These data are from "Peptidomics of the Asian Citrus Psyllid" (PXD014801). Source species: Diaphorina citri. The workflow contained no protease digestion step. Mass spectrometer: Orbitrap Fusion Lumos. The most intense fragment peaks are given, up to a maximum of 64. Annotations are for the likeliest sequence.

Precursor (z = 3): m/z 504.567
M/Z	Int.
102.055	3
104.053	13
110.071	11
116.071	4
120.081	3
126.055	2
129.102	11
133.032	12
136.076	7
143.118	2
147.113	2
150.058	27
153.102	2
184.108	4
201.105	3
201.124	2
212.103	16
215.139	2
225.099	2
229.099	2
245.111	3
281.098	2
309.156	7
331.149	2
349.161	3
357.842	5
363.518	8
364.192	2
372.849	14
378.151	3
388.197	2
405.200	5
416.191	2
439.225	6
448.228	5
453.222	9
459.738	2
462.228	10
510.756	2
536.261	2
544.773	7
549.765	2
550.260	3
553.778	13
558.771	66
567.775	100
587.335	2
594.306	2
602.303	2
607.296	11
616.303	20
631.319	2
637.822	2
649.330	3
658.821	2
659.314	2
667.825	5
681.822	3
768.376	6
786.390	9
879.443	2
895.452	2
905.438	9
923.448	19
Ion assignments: y1+ +M (150.06) | y2+ +M (281.10) | y3+ +P (378.15) | b5+ (649.33) | b6+ +H (786.39) | b7+ +H (923.45) | b7++ (462.23) | b8++ +P (510.76) | b9++ +N (567.78) | b10++ +P (616.30) | b11++ +M (681.82) | b5-H2O+ (631.32) | b6-H2O+ (768.38) | b7-H2O+ (905.44) | b7-H2O++ (453.22) | b9-H2O++ (558.77) | b10-H2O++ (607.30) | a1+ (102.06) | a7+ (895.45) | internal-PN-CO (184.11) | internal-PM-CO (201.11) | internal-PN (212.10) | internal-PM (229.10) | internal-PNP (309.16) | internal-HPN (349.16) | M immonium (104.05) | H immonium (110.07) | Y immonium (136.08)
Proposed sequence: ESYLRHHPNPMM
Confidence: 0.98
PTMs: none
Share of listed intensity explained: 72%
Backbone bonds with an ion: 7 of 11
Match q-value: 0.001
Protein match: PDZ and LIM domain protein 3 isoform X1 (LOC103517780, A0A1S3DG36)
Residues: 190-201
Precursor neutral mass: 1510.679 Da
Order taken from the database: E1-R5